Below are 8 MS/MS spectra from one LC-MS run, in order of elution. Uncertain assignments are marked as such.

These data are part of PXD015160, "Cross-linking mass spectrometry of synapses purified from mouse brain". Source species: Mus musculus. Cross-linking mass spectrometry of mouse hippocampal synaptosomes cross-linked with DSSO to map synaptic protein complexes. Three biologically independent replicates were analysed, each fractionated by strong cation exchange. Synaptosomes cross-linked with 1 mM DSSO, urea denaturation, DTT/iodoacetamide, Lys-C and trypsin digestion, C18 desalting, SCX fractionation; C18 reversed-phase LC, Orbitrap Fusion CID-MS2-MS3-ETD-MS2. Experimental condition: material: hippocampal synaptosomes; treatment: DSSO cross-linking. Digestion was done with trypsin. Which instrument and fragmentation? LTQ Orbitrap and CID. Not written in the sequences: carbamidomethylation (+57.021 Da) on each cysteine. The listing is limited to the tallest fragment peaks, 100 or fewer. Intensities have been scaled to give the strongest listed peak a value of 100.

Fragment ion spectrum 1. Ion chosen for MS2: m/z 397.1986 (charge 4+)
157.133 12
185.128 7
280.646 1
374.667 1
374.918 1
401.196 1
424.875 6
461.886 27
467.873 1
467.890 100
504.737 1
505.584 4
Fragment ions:
| m/z | ion |
|---|---|
| 401.20 | y11(3+) |
| 424.88 | y12(3+) +A |
| 467.89 | y13(3+) +E |
| 505.58 | y14(3+) +I |
| 185.13 | b2 +AI |
| 157.13 | a2 |
Candidate sequences:
  AIEAVHNTAM[+15.9949]RDGGK (90%)

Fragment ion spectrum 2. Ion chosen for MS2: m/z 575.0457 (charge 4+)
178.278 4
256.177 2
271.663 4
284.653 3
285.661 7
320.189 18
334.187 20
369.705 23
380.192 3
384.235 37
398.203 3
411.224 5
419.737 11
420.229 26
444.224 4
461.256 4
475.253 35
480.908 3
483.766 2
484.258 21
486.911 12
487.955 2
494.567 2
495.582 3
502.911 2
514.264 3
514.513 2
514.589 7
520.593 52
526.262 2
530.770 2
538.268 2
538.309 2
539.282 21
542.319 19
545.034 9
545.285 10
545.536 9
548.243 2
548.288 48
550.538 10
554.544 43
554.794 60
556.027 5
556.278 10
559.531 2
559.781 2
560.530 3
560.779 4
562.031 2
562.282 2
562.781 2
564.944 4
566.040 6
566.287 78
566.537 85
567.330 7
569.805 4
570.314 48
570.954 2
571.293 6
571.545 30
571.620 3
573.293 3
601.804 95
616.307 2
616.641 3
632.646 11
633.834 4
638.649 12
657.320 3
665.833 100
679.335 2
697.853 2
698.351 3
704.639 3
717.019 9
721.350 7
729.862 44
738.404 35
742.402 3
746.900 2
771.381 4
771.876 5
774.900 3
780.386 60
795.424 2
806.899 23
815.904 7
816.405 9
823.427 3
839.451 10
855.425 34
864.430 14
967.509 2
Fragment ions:
| m/z | ion |
|---|---|
| 573.29 | y9(2+) |
| 601.80 | y10(2+) +G |
| 665.83 | y11(2+) +Q |
| 444.22 | y11(3+) |
| 729.86 | y12(2+) +Q |
| 486.91 | y12(3+) |
| 780.39 | y13(2+) +T |
| 520.59 | y13(3+) |
| 815.90 | y14(2+) +A |
| 864.43 | y15(2+) +P |
| 638.65 | y16(3+) +W |
| 256.18 | b2 +RV |
| 384.24 | b3 +Q |
| 570.31 | b4 +W |
| 285.66 | b4(2+) |
| 334.19 | b5(2+) +P |
| 738.40 | b6 +A |
| 369.71 | b6(2+) |
| 839.45 | b7 +T |
| 420.23 | b7(2+) |
| 967.51 | b8 +Q |
| 484.26 | b8(2+) |
| 548.29 | b9(2+) +Q |
| 569.81 | y10-CH4SO(2+) |
| 633.83 | y11-CH4SO(2+) |
| 657.32 | y11-NH3(2+) |
| 721.35 | y12-NH3(2+) |
| 771.38 | y13-H2O(2+) |
| 771.88 | y13-NH3(2+) |
| 806.90 | y14-H2O(2+) |
| 855.43 | y15-H2O(2+) |
| 411.22 | b7-H2O(2+) |
| 475.25 | b8-H2O(2+) |
| 539.28 | b9-H2O(2+) |
| 697.85 | b12-H2O(2+) |
| 698.35 | b12-NH3(2+) |
| 542.32 | a4 |
| 398.20 | int. PATQ |
| 526.26 | int. PATQQ |
| 816.41 | y14(2+) M+1 |
Candidate sequences:
  RVQWPATQQGM[+15.9949]LVERPCPK (99%)

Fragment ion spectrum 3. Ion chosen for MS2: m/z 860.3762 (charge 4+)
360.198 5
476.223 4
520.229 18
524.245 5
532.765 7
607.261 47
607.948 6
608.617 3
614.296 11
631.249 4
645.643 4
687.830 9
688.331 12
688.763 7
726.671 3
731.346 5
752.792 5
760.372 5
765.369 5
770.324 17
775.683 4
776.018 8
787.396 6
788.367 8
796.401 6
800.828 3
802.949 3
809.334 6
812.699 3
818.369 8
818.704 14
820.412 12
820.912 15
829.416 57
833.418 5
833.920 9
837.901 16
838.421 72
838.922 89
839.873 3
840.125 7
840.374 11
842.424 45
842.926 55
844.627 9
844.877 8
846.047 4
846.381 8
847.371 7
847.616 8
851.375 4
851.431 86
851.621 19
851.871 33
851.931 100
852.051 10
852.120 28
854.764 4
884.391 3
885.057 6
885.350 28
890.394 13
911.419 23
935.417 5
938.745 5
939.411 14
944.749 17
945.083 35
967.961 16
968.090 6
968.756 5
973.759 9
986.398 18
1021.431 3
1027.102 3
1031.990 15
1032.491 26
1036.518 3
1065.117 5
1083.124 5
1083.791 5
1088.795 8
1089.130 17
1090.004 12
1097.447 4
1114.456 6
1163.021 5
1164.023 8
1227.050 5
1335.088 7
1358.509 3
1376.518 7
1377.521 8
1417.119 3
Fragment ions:
| m/z | ion |
|---|---|
| 360.20 | y3 +NAR |
| 520.23 | y4 +C |
| 607.26 | y5 +S |
| 770.32 | y6 +Y |
| 885.35 | y7 +D |
| 986.40 | y8 +T |
| 1114.46 | y9 +Q |
| 631.25 | y10(2+) +M[+15.9949] |
| 1376.52 | y11 +D |
| 688.76 | y11(2+) |
| 752.79 | y12(2+) +Q |
| 809.33 | y13(2+) +L |
| 476.22 | b9(2+) |
| 532.77 | b10(2+) +L |
| 614.30 | b11(2+) +Y |
| 687.83 | b12(2+) +F |
| 731.35 | b13(2+) +S |
| 788.37 | b14(2+) +N |
| 837.90 | b15(2+) +V |
| 911.42 | b16(2+) +M[+15.9949] |
| 607.95 | b16(3+) |
| 967.96 | b17(2+) +L |
| 645.64 | b17(3+) |
| 1031.99 | b18(2+) +Q |
| 688.33 | b18(3+) |
| 726.67 | b19(3+) +D |
| 1163.02 | b20(2+) +M[+15.9949] |
| 775.68 | b20(3+) |
| 1227.05 | b21(2+) +Q |
| 818.37 | b21(3+) |
| 852.05 | b22(3+) +T |
| 1335.09 | b23(2+) +D |
| 890.39 | b23(3+) |
| 944.75 | b24(3+) +Y |
| 973.76 | b25(3+) +S |
| 1027.10 | b26(3+) +C |
| 1065.12 | b27(3+) +N |
| 1088.80 | b28(3+) +A |
| 1358.51 | y11-H2O |
| 800.83 | y13-NH3(2+) |
| 776.02 | b20(3+) M+1 |
| 818.70 | b21(3+) M+1 |
| 945.08 | b24(3+) M+1 |
| 1032.49 | b18(2+) M+1 |
| 1089.13 | b28(3+) M+1 |
| 1377.52 | y11 M+1 |
Candidate sequences:
  RVSQGHNGDLYFSNVM[+15.9949]LQDM[+15.9949]QTDYSCNAR (99%)

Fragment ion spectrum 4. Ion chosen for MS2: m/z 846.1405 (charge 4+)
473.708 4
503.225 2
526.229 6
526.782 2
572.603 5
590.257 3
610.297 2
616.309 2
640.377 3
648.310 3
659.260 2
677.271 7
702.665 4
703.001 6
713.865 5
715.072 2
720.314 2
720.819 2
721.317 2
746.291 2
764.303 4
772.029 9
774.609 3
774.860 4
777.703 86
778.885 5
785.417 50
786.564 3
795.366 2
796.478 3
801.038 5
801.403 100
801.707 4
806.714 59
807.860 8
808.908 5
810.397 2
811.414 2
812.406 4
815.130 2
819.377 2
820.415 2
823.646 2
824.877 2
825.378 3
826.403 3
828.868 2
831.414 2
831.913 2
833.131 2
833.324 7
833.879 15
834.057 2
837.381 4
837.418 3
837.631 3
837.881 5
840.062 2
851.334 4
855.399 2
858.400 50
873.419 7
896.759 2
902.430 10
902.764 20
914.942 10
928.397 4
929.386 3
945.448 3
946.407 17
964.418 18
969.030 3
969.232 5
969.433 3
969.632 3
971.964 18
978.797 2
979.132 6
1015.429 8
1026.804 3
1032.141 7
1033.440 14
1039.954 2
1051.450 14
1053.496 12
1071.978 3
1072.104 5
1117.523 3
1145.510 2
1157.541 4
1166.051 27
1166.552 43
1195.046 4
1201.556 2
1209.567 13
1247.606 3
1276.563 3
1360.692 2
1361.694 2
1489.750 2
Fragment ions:
| m/z | ion |
|---|---|
| 811.41 | y6 |
| 526.78 | y8(2+) +QI |
| 713.87 | y11(2+) +QM[+15.9949]V |
| 858.40 | y13(2+) +CE |
| 572.60 | y13(3+) |
| 914.94 | y14(2+) +I |
| 610.30 | y14(3+) |
| 971.96 | y15(2+) +N |
| 648.31 | y15(3+) |
| 1053.50 | y16(2+) +Y |
| 702.67 | y16(3+) |
| 1117.52 | y17(2+) +Q |
| 1166.05 | y18(2+) +P |
| 777.70 | y18(3+) |
| 1209.57 | y19(2+) +S |
| 806.71 | y19(3+) |
| 873.42 | y21(3+) +SI |
| 902.43 | y22(3+) +S |
| 978.80 | y24(3+) +TQ |
| 1032.14 | y25(3+) +C |
| 677.27 | b5 |
| 764.30 | b6 +S |
| 851.33 | b7 +S |
| 964.42 | b8 +I |
| 1051.45 | b9 +S |
| 1276.56 | b11 +PQ |
| 826.40 | y13-CH4SO(2+) |
| 1157.54 | y18-NH3(2+) |
| 659.26 | b5-H2O |
| 746.29 | b6-H2O |
| 833.32 | b7-H2O |
| 946.41 | b8-H2O |
| 1033.44 | b9-H2O |
| 503.23 | int. PQYN |
| 616.31 | int. PQYNI |
| 703.00 | y16(3+) M+1 |
| 902.76 | y22(3+) M+1 |
| 979.13 | y24(3+) M+1 |
| 1166.55 | y18(2+) M+1 |
Candidate sequences:
  WTCTQSSISPQYNICEQM[+15.9949]VQIRDDHIR (99%)

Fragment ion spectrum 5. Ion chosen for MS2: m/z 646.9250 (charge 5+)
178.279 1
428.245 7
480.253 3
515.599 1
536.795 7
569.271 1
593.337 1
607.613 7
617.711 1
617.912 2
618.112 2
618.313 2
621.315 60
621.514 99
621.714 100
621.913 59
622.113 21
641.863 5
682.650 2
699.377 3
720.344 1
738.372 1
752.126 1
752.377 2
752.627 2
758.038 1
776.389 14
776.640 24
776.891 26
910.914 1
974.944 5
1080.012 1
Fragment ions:
| m/z | ion |
|---|---|
| 480.25 | y9(2+) |
| 536.80 | y10(2+) +I |
| 593.34 | y11(2+) +L |
| 641.86 | y12(2+) +P |
| 428.25 | y12(3+) |
| 699.38 | y13(2+) +D |
| 515.60 | y14(3+) +M[+15.9949] |
| 621.32 | y28(5+) |
| 974.94 | b18(2+) |
| 682.65 | b19(3+) +P |
| 1080.01 | b20(2+) +L |
| 720.34 | b20(3+) |
| 758.04 | b21(3+) +I |
| 621.51 | y28(5+) M+1 |
| 621.71 | y28(5+) M+2 |
| 621.91 | y28(5+) M+3 |
Candidate sequences:
  GAPGYSLDQAHHLPIEM[+15.9949]DPLIANNSGVNKR (60%)

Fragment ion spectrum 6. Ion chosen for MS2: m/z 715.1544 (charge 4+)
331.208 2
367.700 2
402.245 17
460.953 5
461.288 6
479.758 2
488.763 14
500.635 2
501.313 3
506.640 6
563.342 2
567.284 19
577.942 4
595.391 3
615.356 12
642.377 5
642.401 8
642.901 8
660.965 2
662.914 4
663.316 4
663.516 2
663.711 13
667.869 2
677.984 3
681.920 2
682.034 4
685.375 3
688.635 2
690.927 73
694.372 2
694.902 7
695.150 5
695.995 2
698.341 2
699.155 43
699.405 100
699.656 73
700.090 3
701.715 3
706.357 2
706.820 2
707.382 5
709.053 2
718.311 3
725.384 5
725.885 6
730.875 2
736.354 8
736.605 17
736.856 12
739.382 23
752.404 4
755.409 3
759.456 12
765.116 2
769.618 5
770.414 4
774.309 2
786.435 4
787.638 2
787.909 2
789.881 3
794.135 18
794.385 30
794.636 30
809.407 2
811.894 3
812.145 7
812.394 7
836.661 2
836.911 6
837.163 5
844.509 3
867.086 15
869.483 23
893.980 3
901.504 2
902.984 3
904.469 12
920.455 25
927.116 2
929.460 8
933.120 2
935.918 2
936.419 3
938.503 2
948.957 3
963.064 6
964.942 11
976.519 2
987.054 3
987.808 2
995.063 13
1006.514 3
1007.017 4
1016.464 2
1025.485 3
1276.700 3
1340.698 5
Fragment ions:
| m/z | ion |
|---|---|
| 595.39 | y5 |
| 642.40 | y12(2+) |
| 690.93 | y13(2+) +P |
| 460.95 | y13(3+) |
| 759.46 | y14(2+) +H |
| 506.64 | y14(3+) |
| 844.51 | y16(2+) +GL |
| 563.34 | y16(3+) |
| 995.06 | y19(2+) +PGM[+15.9949] |
| 663.71 | y19(3+) |
| 770.41 | b8 |
| 869.48 | b9 +V |
| 1340.70 | b14 |
| 739.38 | b15(2+) +H |
| 787.91 | b16(2+) +P |
| 963.06 | y19-CH4SO(2+) |
| 752.40 | b8-H2O |
| 1276.70 | b14-CH4SO |
| 730.88 | b15-NH3(2+) |
| 904.47 | b19-H2O(2+) |
| 699.16 | precursor-CH4SO(4+) |
| 461.29 | y13(3+) M+1 |
| 642.90 | y12(2+) M+1 |
| 699.41 | precursor-CH4SO(4+) M+1 |
| 699.66 | precursor-CH4SO(4+) M+2 |
Candidate sequences:
  RLGSPATSVPGM[+15.9949]GLHPPGPPLARPILPR (90%)

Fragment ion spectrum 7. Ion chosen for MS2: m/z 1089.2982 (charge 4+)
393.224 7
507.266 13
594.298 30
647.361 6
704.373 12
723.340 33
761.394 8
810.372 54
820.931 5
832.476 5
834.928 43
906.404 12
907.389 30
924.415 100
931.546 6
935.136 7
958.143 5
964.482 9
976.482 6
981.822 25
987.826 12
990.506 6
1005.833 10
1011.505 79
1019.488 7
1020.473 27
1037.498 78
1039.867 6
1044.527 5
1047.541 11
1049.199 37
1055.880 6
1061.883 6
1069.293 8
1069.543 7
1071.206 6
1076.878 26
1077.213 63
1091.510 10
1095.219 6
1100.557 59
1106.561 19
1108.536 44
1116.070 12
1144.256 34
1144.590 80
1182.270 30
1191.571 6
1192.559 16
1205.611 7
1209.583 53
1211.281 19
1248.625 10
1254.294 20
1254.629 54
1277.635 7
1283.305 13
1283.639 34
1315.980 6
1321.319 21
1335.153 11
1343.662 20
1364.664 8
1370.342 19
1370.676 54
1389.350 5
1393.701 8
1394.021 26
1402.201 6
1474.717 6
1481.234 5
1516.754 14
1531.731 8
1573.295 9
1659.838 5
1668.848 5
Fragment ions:
| m/z | ion |
|---|---|
| 393.22 | y3 +FAR |
| 507.27 | y4 +N |
| 594.30 | y5 +S |
| 723.34 | y6 +E |
| 810.37 | y7 +S |
| 924.42 | y8 +N |
| 1037.50 | y9 +L |
| 1108.54 | y10 +A |
| 1209.58 | y11 +T |
| 1393.70 | y13 +AI |
| 1343.66 | y25(2+) |
| 1531.73 | y28(2+) +DNF |
| 832.48 | b8 |
| 931.55 | b9 +V |
| 704.37 | b13(2+) |
| 761.39 | b14(2+) +N |
| 1668.85 | b15 +F |
| 834.93 | b15(2+) |
| 1047.54 | b19(2+) |
| 1116.07 | b20(2+) +H |
| 1402.20 | b25(2+) |
| 935.14 | b25(3+) |
| 1481.23 | b27(2+) +SA |
| 987.83 | b27(3+) |
| 1516.75 | b28(2+) +A |
| 1011.51 | b28(3+) |
| 1573.30 | b29(2+) +I |
| 1049.20 | b29(3+) |
| 1106.56 | b31(3+) +TA |
| 1144.26 | b32(3+) +L |
| 1182.27 | b33(3+) +N |
| 1211.28 | b34(3+) +S |
| 1254.29 | b35(3+) +E |
| 1283.31 | b36(3+) +S |
| 1321.32 | b37(3+) +N |
| 1370.34 | b38(3+) +F |
| 1394.02 | b39(3+) +A |
| 906.40 | y8-H2O |
| 907.39 | y8-NH3 |
| 1019.49 | y9-H2O |
| 1020.47 | y9-NH3 |
| 1091.51 | y10-NH3 |
| 1191.57 | y11-H2O |
| 1192.56 | y11-NH3 |
| 1335.15 | y25-NH3(2+) |
| 1144.59 | b32(3+) M+1 |
| 1254.63 | b35(3+) M+1 |
| 1283.64 | b36(3+) M+1 |
| 1370.68 | b38(3+) M+1 |
Candidate sequences:
  RAALPSHVVTM[+15.9949]LDNFPTNLHPM[+15.9949]SQLSAAITALNSESNFAR (99%)

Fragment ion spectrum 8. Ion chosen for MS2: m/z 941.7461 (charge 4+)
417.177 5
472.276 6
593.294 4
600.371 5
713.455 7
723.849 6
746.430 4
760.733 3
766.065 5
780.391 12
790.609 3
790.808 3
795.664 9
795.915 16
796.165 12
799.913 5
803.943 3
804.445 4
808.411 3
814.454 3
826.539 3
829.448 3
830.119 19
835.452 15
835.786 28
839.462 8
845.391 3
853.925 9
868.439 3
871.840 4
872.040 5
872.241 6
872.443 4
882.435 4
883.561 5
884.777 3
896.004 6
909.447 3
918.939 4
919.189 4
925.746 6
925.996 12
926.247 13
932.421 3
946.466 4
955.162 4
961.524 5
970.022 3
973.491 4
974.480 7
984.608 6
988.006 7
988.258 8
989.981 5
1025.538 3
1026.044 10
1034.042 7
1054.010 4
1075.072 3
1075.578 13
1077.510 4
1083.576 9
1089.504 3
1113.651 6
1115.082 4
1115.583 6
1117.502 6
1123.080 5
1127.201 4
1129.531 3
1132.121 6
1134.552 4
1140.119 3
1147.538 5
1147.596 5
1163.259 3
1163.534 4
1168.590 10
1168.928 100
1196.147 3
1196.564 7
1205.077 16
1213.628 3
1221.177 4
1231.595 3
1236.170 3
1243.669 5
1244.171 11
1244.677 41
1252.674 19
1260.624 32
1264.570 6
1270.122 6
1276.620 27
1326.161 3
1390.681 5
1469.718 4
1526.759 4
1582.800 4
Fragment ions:
| m/z | ion |
|---|---|
| 472.28 | y4 |
| 600.37 | y5 +K |
| 713.46 | y6 +L |
| 826.54 | y7 +L |
| 883.56 | y8 +G |
| 984.61 | y9 +T |
| 1113.65 | y10 +E |
| 746.43 | y13(2+) +HQI |
| 803.94 | y14(2+) +D |
| 839.46 | y15(2+) +A |
| 896.00 | y16(2+) +I |
| 1034.04 | y18(2+) +EM[+15.9949] |
| 1083.58 | y19(2+) +V |
| 1140.12 | y20(2+) +L |
| 1252.67 | y22(2+) +PQ |
| 835.45 | y22(3+) |
| 1147.54 | b11 |
| 1260.62 | b12 +L |
| 799.91 | b15(2+) +PQL |
| 1326.16 | b24(2+) |
| 1390.68 | b25(2+) +E |
| 1469.72 | b27(2+) +TG |
| 1582.80 | b29(2+) +LL |
| 1168.93 | b32(3+) +KPD |
| 1025.54 | y18-NH3(2+) |
| 1075.07 | y19-NH3(2+) |
| 1243.67 | y22-H2O(2+) |
| 1244.17 | y22-NH3(2+) |
| 1129.53 | b11-H2O |
| 925.75 | precursor-CH4SO(4+) |
| 804.45 | y14(2+) M+1 |
| 835.79 | y22(3+) M+1 |
| 926.00 | precursor-CH4SO(4+) M+1 |
| 926.25 | precursor-CH4SO(4+) M+2 |
Candidate sequences:
  GSIMLDREASSLPQLVEM[+15.9949]IADHQIETGLLKPDLK (60%)
  GSIM[+15.9949]LDREASSLPQLVEMIADHQIETGLLKPDLK (35%)
Positional isomers that this scan does not fully resolve.